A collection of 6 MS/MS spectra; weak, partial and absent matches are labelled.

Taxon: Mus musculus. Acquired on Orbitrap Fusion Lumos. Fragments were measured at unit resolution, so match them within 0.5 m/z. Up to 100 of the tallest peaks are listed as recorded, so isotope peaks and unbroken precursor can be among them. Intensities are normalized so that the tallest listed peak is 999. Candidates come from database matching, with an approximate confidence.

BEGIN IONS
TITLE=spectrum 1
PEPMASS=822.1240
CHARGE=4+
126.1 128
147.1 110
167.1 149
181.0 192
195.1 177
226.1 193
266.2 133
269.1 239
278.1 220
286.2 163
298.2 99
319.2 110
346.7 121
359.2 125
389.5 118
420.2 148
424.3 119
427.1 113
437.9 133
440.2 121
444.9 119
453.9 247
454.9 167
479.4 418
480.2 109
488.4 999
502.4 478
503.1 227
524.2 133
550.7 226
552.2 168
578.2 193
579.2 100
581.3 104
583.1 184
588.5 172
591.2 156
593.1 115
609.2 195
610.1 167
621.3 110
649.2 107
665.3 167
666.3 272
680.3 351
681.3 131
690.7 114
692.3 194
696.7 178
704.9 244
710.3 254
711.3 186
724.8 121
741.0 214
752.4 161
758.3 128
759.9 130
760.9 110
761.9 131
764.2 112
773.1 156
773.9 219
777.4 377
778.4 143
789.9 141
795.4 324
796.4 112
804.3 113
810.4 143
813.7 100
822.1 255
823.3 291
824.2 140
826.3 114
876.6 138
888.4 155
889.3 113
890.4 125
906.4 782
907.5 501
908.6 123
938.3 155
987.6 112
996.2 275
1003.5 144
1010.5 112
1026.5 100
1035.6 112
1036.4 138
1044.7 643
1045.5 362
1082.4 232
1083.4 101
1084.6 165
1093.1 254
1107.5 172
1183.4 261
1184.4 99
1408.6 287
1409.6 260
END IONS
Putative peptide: ERPPETLT[Phospho]PPPPYGHQPQTGSGESSGTTGDK
Confidence in the match: favoured
Other possibilities: ERPPET[Phospho]LTPPPPYGHQPQTGSGESSGTTGDK (outside chance)
The site of the modification is ambiguous.
Peak identities, taking the likeliest candidate:
147.1,y1
269.1,b2-NH3
319.2,y3
420.2,y4
453.9,b8-H3PO4++
502.4,b9-H3PO4++
550.7,b10-H3PO4++
578.2,y6
591.2,b5-H2O
609.2,b5
665.3,y7
692.3,b6-H2O
704.9,y15++
710.3,b6
752.4,y8
795.4,a7
890.4,b16-H3PO4++
906.4,b8-H3PO4
907.5,b8-H3PO4 isotope
938.3,y10
1003.5,b9-H3PO4
1044.7,y21++
1082.4,y12
1093.1,y22++
1183.4,y13
1184.4,y13 isotope
1408.6,y15
1409.6,y15 isotope

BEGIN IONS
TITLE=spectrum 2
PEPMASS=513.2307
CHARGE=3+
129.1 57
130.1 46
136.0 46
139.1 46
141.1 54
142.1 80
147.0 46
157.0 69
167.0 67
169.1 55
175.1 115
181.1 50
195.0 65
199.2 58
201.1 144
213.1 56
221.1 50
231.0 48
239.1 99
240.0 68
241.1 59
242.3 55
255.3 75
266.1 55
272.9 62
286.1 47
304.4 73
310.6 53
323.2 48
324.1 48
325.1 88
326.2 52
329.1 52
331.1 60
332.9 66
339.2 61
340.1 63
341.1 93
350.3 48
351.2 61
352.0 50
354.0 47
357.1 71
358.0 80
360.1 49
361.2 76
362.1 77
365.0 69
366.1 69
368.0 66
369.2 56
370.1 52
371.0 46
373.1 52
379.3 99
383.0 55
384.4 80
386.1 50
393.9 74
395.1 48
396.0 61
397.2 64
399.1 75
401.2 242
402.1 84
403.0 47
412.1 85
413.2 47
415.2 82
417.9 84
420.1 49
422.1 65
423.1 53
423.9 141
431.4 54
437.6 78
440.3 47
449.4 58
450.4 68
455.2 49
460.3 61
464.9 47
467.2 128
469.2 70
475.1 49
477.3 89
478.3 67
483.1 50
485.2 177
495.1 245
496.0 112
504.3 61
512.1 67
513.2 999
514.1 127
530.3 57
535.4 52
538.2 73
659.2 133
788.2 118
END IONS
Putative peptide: SSS[Phospho]PVLVEEEPER
Confidence in the match: uncertain
Other possibilities: SS[Phospho]SPVLVEEEPER (outside chance); S[Phospho]SSPVLVEEEPER (outside chance)
The site of the modification is ambiguous.
Peak identities, taking the likeliest candidate:
147.0,a2
175.1,y1 or b2
286.1,y2-H2O
341.1,b4-H3PO4
401.2,y3
402.1,y3 isotope
530.3,y4
538.2,b5
659.2,y5
788.2,y6

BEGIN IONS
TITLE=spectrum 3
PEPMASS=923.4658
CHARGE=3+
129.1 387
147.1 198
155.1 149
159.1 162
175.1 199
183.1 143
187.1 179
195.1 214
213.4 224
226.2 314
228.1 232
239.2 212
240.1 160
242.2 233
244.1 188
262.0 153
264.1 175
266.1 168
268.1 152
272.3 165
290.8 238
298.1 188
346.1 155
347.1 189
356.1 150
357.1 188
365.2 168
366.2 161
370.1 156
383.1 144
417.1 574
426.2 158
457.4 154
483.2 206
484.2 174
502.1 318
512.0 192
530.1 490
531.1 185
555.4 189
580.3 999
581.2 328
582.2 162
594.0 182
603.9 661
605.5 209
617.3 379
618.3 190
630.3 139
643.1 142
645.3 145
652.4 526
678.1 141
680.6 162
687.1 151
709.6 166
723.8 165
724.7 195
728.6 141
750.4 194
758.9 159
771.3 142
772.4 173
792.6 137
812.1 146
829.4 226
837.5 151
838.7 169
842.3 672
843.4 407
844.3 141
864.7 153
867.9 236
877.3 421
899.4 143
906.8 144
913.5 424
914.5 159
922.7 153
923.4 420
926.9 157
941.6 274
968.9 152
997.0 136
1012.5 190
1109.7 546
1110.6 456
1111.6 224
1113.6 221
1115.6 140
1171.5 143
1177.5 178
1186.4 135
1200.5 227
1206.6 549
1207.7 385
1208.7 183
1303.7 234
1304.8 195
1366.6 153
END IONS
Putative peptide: unidentified

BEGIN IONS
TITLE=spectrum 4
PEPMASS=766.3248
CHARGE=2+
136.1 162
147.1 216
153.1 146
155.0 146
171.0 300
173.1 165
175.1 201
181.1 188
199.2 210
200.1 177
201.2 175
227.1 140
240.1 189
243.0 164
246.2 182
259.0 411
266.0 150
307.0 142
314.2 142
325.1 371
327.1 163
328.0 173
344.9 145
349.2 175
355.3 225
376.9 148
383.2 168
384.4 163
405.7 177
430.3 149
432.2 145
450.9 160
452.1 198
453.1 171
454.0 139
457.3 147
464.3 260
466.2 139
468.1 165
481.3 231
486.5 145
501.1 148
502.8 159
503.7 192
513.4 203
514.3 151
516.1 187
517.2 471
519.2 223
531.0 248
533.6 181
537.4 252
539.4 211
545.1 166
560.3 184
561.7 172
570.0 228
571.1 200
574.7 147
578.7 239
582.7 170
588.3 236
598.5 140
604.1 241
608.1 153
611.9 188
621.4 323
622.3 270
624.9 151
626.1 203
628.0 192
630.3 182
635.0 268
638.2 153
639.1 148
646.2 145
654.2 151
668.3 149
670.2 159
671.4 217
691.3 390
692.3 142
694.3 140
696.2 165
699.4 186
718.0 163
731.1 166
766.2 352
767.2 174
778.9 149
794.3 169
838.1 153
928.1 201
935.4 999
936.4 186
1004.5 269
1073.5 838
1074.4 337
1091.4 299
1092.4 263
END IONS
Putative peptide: SGPTSS[Phospho]PFSSPASSR
Confidence in the match: probable
Other possibilities: none in contention
Peak identities:
175.1,y1
325.1,b4-H2O
349.2,y3
430.3,b5
517.2,y5
604.1,y6
691.3,y7
692.3,y7 isotope
694.3,b7 or y13++
935.4,y9
936.4,y9 isotope
1004.5,y10-H3PO4
1091.4,y11-H3PO4
1092.4,y11-H3PO4 isotope

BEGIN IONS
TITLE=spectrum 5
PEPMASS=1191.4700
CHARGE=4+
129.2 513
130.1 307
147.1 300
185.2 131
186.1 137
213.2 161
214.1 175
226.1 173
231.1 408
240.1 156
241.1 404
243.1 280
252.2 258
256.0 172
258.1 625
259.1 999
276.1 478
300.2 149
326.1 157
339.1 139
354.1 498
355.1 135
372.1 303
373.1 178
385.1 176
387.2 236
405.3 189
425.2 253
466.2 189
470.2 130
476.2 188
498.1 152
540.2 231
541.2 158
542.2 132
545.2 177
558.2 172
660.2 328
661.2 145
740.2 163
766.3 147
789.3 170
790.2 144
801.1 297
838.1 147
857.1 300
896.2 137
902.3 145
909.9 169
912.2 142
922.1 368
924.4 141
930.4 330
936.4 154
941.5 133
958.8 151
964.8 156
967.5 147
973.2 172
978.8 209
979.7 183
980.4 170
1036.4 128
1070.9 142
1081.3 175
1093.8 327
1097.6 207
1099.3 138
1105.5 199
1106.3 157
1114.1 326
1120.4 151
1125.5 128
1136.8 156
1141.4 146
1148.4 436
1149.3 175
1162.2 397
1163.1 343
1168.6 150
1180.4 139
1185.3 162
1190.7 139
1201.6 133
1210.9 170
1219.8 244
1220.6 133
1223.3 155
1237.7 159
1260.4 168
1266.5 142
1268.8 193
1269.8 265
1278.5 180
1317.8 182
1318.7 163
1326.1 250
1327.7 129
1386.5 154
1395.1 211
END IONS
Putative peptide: EELADENKS[Phospho]LEETLHNVDLS[Phospho]S[Phospho]DDELPRDEEALEDS[Phospho]AEEK
Confidence in the match: uncertain
Other possibilities: EELADENKS[Phospho]LEET[Phospho]LHNVDLSS[Phospho]DDELPRDEEALEDS[Phospho]AEEK (outside chance); EELADENKS[Phospho]LEET[Phospho]LHNVDLS[Phospho]SDDELPRDEEALEDS[Phospho]AEEK (outside chance); EELADENKSLEET[Phospho]LHNVDLS[Phospho]S[Phospho]DDELPRDEEALEDS[Phospho]AEEK (outside chance)
The site of the modification is ambiguous.
Peak identities, taking the likeliest candidate:
129.2,y1-H2O
147.1,y1
231.1,a2
241.1,b2-H2O
258.1,y2-H2O
259.1,b2
276.1,y2
354.1,b3-H2O
355.1,b3-H2O isotope
372.1,b3
387.2,y3-H2O
405.3,y3
425.2,b4-H2O
476.2,y4
540.2,b5-H2O
545.2,y5-H3PO4
558.2,b5
660.2,y6-H3PO4
661.2,y6-H3PO4 isotope
740.2,y6-H2O
789.3,y7-H3PO4
902.3,y8-H3PO4
909.9,b15++

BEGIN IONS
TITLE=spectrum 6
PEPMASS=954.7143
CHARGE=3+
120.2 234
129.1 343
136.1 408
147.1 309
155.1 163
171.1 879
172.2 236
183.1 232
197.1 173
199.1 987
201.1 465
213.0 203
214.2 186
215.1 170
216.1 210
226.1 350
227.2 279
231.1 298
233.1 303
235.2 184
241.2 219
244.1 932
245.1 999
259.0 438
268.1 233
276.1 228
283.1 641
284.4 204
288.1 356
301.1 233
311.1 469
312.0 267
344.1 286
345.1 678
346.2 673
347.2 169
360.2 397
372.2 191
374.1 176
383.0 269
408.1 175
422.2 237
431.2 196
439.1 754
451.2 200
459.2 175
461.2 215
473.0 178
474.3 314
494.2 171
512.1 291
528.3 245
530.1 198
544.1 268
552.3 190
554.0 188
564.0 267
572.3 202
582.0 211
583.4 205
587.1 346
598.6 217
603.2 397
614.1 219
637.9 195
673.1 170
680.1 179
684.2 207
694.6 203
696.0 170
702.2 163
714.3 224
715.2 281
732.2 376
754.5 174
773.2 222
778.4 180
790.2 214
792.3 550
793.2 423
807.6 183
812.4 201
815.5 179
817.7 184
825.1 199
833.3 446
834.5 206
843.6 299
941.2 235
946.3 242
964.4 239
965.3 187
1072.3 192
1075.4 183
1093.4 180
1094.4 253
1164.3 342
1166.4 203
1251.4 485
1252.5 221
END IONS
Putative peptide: no confident match